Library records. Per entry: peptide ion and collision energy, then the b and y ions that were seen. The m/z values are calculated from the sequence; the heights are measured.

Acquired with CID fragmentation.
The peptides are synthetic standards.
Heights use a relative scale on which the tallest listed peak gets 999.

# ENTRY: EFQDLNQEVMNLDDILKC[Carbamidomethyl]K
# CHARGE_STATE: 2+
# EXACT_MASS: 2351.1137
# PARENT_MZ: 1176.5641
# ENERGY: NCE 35
405.177|20 (b3)
435.238|150 (y3)
520.204|60 (b4)
548.323|200 (y4)
625.318|30 (y10(2+))
633.288|70 (b5)
661.407|490 (y5)
674.852|20 (y11(2+))
739.373|30 (y12(2+))
747.331|60 (b6)
776.433|639 (y6)
803.402|30 (y13(2+))
860.424|210 (y14(2+))
875.389|110 (b7)
891.460|400 (y7)
916.966|959 (y15(2+))
974.479|340 (y16(2+))
1004.544|360 (y8)
1023.496|50 (b17(2+))
1038.509|180 (y17(2+))
1103.500|310 (b9)
1118.587|649 (y9)
1234.541|90 (b10)
1249.628|999 (y10)
1348.584|679 (b11)
1461.668|160 (b12)
1477.739|410 (y12)
1576.695|110 (b13)
1605.797|190 (y13)
1691.722|110 (b14)
1719.840|340 (y14)
1804.806|90 (b15)
1832.924|70 (y15)
1917.890|50 (b16)
1947.951|60 (y16)
//

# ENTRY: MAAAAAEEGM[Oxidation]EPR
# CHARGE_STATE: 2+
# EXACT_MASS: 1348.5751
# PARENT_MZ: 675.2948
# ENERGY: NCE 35
203.085|30 (b2)
272.172|430 (y2)
274.122|230 (b3)
345.159|230 (b4)
367.661|30 (y6(2+))
401.214|240 (y3)
416.196|340 (b5)
432.182|40 (y7(2+))
467.700|90 (y8(2+))
487.233|350 (b6)
503.219|90 (y9(2+))
538.737|130 (y10(2+))
548.250|220 (y4)
574.256|240 (y11(2+))
605.271|879 (y5)
609.775|60 (y12(2+))
616.276|390 (b7)
734.314|679 (y6)
745.319|360 (b8)
802.340|160 (b9)
863.356|899 (y7)
934.393|999 (y8)
949.375|230 (b10)
1005.431|589 (y9)
1076.468|150 (y10)
1078.418|330 (b11)
1147.505|80 (y11)
1175.471|30 (b12)
//

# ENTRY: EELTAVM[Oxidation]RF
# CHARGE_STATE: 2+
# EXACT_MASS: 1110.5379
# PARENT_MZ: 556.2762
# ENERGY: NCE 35
166.086|30 (y1)
259.092|150 (b2)
322.187|310 (y2)
370.692|110 (y6(2+))
372.177|90 (b3)
427.234|230 (y7(2+))
469.223|999 (y3)
473.224|210 (b4)
491.755|20 (y8(2+))
544.261|110 (b5)
568.291|879 (y4)
639.328|769 (y5)
643.330|80 (b6)
740.376|579 (y6)
790.365|30 (b7)
853.460|190 (y7)
946.466|20 (b8)
//

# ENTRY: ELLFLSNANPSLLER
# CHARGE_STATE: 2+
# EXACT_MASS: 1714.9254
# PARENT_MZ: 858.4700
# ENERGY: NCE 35
304.162|50 (y2)
356.218|60 (b3)
417.246|180 (y3)
503.286|100 (b4)
530.330|60 (y4)
607.330|20 (y11(2+))
616.370|110 (b5)
617.362|100 (y5)
680.865|130 (y12(2+))
703.403|50 (b6)
714.414|999 (y6)
737.407|160 (y13(2+))
817.445|40 (b7)
828.457|559 (y7)
888.483|150 (b8)
899.495|290 (y8)
1002.525|250 (b9)
1013.537|280 (y9)
1099.578|20 (b10)
1100.569|699 (y10)
1186.610|20 (b11)
1213.654|280 (y11)
1299.694|100 (b12)
1360.722|110 (y12)
1412.778|60 (b13)
1541.821|40 (b14)
//

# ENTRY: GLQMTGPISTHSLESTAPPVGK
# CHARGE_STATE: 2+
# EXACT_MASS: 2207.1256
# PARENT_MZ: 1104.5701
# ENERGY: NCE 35
400.255|60 (y4)
430.212|20 (b4)
497.308|769 (y5)
531.260|20 (b5)
543.295|10 (y11(2+))
568.345|90 (y6)
588.281|30 (b6)
605.798|10 (b12(2+))
611.825|20 (y12(2+))
662.340|40 (b13(2+))
669.393|50 (y7)
685.334|10 (b7)
756.425|160 (y8)
762.407|40 (y15(2+))
770.377|30 (b15(2+))
798.418|50 (b8)
810.933|100 (y16(2+))
820.901|20 (b16(2+))
839.444|150 (y17(2+))
856.420|10 (b17(2+))
885.468|160 (y9)
889.968|210 (y18(2+))
904.946|20 (b18(2+))
953.472|130 (b19(2+))
955.488|170 (y19(2+))
986.498|60 (b10)
998.552|90 (y10)
1003.007|80 (b20(2+))
1019.517|50 (y20(2+))
1031.517|40 (b21(2+))
1076.059|80 (y21(2+))
1085.584|250 (y11)
1123.556|100 (b11)
1210.589|60 (b12)
1222.643|210 (y12)
1323.690|220 (y13)
1410.722|280 (y14)
1452.715|200 (b14)
1523.806|30 (y15)
1539.747|50 (b15)
1620.859|220 (y16)
1640.795|100 (b16)
1677.881|210 (y17)
1711.832|999 (b17)
1778.928|80 (y18)
1808.885|60 (b18)
1909.969|20 (y19)
//

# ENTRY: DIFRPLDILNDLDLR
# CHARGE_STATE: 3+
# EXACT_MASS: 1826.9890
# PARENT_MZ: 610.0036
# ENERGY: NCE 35
229.118|70 (b2)
288.203|120 (y2)
373.196|100 (y6(2+))
376.187|10 (b3)
403.230|170 (y3)
429.738|130 (y7(2+))
486.280|460 (y8(2+))
516.314|250 (y4)
532.288|60 (b4)
542.313|999 (b9(2+))
543.793|50 (y9(2+))
599.335|270 (b10(2+))
629.341|20 (b5)
631.341|290 (y5)
648.862|50 (y11(2+))
656.848|290 (b11(2+))
713.390|150 (b12(2+))
726.912|90 (y12(2+))
742.425|40 (b6)
745.384|809 (y6)
770.904|150 (b13(2+))
800.446|659 (y13(2+))
827.446|70 (b14(2+))
857.452|120 (b7)
858.468|170 (y7)
970.536|380 (b8)
971.552|150 (y8)
1083.620|90 (b9)
//

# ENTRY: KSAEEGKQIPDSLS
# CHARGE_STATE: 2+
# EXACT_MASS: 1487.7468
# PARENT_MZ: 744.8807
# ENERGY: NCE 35
416.214|30 (b4)
444.245|20 (y8(2+))
472.756|30 (y9(2+))
486.261|50 (b9(2+))
518.246|519 (y5)
534.788|30 (b10(2+))
537.277|40 (y10(2+))
545.257|80 (b5)
592.301|240 (b11(2+))
601.799|50 (y11(2+))
602.278|60 (b6)
631.330|110 (y6)
635.817|240 (b12(2+))
637.317|30 (y12(2+))
680.833|60 (y13(2+))
692.359|819 (b13(2+))
730.373|50 (b7)
759.388|20 (y7)
858.432|70 (b8)
887.483|50 (y8)
944.505|110 (y9)
971.516|999 (b9)
1068.568|10 (b10)
1073.547|70 (y10)
1183.595|30 (b11)
1202.590|20 (y11)
1273.627|30 (y12)
1360.659|80 (y13)
//